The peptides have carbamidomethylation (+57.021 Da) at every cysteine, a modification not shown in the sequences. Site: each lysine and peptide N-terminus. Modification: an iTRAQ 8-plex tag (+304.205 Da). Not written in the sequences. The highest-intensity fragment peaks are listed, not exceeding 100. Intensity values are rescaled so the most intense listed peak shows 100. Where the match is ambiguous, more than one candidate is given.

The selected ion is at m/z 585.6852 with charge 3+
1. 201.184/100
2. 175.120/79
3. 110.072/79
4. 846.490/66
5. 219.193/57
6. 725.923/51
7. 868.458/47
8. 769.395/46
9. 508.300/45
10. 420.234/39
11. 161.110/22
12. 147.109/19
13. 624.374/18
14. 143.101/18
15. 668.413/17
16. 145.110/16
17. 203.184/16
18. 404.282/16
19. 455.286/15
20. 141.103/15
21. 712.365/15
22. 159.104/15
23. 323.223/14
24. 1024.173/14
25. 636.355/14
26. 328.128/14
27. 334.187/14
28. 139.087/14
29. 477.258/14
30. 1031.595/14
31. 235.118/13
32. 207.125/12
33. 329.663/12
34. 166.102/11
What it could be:
1. DGKQLPPHVR: 90%
Molecular formula: C64[13C]14H131N23[15N]2O20
Calculated monoisotopic mass: 1754.0413 Da
Precursor mass error: -4.3 ppm
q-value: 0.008
Annotation: 110.072 [immonium H] | 175.120 [y1] | 334.187 [int PHV] | 420.234 [b1] | 455.286 [b3++] | 477.258 [b2] | 508.300 [y4] | 624.374 [b6++] | 668.413 [y9++] | 846.490 [y7]

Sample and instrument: Proteolysis: trypsin. Spectrometer: Q Exactive.